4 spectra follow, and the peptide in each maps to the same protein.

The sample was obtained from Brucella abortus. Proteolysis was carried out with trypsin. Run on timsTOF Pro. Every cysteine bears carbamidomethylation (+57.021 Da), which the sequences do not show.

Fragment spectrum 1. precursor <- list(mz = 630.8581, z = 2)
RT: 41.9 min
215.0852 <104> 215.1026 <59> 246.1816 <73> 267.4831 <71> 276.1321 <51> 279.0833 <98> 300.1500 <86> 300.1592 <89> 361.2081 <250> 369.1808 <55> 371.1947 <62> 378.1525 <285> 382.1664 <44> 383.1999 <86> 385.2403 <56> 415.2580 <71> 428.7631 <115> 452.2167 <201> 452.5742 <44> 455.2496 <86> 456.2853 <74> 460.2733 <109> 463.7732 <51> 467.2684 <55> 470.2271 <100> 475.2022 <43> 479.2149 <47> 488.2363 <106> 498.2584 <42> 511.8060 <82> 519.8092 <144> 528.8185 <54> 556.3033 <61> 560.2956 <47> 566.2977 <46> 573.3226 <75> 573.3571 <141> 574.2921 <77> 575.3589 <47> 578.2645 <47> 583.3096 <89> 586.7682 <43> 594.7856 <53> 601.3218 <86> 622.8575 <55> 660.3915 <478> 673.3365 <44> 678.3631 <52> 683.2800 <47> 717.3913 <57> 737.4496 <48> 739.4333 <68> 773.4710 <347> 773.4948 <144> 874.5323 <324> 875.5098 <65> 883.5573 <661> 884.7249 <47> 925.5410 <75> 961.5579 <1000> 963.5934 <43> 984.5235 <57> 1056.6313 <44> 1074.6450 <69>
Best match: DALSTISIVDVK - 99%
Fragment annotation:
961.5579 y9
660.3915 y6
773.4710 y7
874.5323 y8
361.2081 y3
573.3571 y5
428.7631 y8-H2O^2
460.2733 y4
488.2363 b5
470.2271 b5-H2O
300.1592 b3
583.3096 b6-H2O
601.3218 b6
573.3226 a6
246.1816 y2
415.2580 int LSTI
1074.6450 y10
215.1026 int VD
369.1808 b4-H2O
528.8185 y10-H2O^2
1056.6313 y10-H2O

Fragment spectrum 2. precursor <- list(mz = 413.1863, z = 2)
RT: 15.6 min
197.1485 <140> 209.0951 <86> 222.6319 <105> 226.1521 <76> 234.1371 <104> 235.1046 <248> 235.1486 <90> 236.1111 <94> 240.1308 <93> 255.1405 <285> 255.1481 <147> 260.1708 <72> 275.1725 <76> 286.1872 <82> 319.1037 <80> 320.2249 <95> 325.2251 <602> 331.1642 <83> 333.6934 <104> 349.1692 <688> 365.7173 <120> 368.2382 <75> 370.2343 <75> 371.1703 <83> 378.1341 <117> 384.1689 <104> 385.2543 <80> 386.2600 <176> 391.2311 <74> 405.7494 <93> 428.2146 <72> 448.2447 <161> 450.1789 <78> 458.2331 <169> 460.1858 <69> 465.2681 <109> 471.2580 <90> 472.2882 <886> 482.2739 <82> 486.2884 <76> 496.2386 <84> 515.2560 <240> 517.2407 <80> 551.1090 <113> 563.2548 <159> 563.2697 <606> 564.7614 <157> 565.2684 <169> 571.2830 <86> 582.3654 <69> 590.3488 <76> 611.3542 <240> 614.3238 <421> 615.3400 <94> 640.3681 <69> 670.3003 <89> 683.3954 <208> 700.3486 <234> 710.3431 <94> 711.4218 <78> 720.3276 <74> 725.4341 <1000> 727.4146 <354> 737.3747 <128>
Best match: DFDVDSK - 98%
Fragment annotation:
563.2697 y5
448.2447 y4
378.1341 b3
710.3431 y6
331.1642 y3-H2O

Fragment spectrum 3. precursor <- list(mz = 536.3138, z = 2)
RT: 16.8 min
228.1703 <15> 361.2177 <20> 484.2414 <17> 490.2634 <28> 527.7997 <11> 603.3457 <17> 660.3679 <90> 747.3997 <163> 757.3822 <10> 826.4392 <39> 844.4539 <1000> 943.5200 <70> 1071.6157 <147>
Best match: KVPSGLESVR - 99%
Fragment annotation:
844.4539 y8
747.3997 y7
1071.6157 parent
660.3679 y6
943.5200 y9
826.4392 y8-H2O
490.2634 y4
361.2177 y3
603.3457 y5
484.2414 int PSGLE
228.1703 b2
527.7997 parent-NH3^2

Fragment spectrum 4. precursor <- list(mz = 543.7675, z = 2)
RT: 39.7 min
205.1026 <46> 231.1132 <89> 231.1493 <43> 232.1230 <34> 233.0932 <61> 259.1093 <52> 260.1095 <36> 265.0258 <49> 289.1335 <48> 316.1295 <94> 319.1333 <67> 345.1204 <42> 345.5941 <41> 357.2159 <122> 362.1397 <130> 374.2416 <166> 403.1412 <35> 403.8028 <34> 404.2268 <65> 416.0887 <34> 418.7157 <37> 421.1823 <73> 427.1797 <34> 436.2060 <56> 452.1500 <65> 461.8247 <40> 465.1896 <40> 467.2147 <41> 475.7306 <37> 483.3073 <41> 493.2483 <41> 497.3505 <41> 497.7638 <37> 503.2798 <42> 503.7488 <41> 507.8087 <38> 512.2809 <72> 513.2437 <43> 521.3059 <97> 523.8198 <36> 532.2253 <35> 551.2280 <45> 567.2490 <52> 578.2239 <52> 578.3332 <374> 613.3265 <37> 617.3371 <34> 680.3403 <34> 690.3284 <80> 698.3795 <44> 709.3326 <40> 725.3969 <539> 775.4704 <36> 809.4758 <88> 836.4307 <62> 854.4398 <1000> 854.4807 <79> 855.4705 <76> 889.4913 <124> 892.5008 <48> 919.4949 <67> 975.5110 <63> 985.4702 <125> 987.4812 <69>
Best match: TMEFGFNLK - 99%
Fragment annotation:
854.4398 y7
725.3969 y6
578.3332 y5
374.2416 y3
362.1397 b3
985.4702 y8
357.2159 y3-NH3
521.3059 y4
836.4307 y7-H2O
233.0932 b2
205.1026 a2
493.2483 y8^2
418.7157 y7-H2O^2

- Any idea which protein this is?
  Choloylglycine hydrolase family protein (BruAb1_1463, Q57C43).

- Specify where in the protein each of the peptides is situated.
  TMEFGFNLK (54-62), DALSTISIVDVK (159-170), KVPSGLESVR (279-288), DFDVDSK (343-349).

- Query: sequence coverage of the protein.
  Residue count: 38 covered of 367 total (10%).